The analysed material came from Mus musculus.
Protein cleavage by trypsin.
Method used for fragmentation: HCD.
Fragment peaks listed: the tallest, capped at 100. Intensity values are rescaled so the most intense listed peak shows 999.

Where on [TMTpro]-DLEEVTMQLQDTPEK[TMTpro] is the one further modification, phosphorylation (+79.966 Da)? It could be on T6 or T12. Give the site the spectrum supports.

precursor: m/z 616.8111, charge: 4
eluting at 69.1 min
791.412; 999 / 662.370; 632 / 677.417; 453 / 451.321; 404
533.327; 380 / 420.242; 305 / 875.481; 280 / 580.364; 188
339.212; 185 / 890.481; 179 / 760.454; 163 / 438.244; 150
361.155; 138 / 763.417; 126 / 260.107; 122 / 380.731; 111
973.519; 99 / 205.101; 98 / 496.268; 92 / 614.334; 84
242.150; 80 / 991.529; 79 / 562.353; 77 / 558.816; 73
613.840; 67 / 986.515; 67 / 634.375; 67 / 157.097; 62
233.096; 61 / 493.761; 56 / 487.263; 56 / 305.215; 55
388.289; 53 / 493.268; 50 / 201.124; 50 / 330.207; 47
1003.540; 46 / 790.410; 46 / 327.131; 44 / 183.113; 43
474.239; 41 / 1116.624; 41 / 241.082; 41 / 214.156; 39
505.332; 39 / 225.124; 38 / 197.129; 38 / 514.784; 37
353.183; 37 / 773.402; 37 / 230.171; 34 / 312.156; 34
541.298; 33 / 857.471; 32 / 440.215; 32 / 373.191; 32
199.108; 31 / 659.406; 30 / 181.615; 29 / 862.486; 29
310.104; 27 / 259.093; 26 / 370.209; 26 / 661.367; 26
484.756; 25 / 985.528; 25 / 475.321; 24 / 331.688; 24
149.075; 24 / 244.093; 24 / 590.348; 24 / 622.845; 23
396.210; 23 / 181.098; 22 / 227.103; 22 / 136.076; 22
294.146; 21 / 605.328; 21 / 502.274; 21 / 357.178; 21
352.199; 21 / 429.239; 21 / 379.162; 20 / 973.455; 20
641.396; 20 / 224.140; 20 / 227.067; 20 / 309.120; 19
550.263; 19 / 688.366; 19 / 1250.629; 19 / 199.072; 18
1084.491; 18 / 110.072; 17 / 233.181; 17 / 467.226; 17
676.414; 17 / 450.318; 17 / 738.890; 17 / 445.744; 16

Placement on T12 fits y5 at 973.455, b6 at 991.529 and b8 at 1250.629; placement on T6 does not. With the modification at T12, the peptide reads [TMTpro]-DLEEVTMQLQDT[Phospho]PEK[TMTpro].

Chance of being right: 99%
Fragment assignments: 451.321 (y1); 580.364 (y2); 677.417 (y3); 339.212 (y3++); 973.455 (y5); 420.242 (b1); 533.327 (b2); 662.370 (b3); 791.412 (b4); 890.481 (b5); 991.529 (b6); 1250.629 (b8); 562.353 (y2-H2O); 659.406 (y3-H2O); 330.207 (y3-H2O++); 760.454 (y4-H3PO4); 380.731 (y4-H3PO4++); 875.481 (y5-H3PO4); 438.244 (y5-H3PO4++); 1003.540 (y6-H3PO4); 1084.491 (y6-NH3); 502.274 (y6-H3PO4++); 1116.624 (y7-H3PO4); 558.816 (y7-H3PO4++); 622.845 (y8-H3PO4++); 688.366 (y9-H3PO4++); 738.890 (y10-H3PO4++); 773.402 (b4-H2O); 973.519 (b6-H2O); 505.332 (a2); 634.375 (a3); 763.417 (a4); 862.486 (a5); 183.113 (internal-VT-H2O); 199.108 (internal-PE-CO); 201.124 (internal-VT); 205.101 (internal-TM-CO); 214.156 (internal-QL-CO); 227.103 (internal-PE); 233.096 (internal-TM); 241.082 (internal-EE-H2O); 242.150 (internal-QL); 244.093 (internal-QD); 259.093 (internal-EE); 260.107 (internal-MQ); 357.178 (internal-LQD); 361.155 (internal-TMQ); 370.209 (internal-QLQ); 373.191 (internal-MQL); 474.239 (internal-TMQL); 305.215 (whole tag)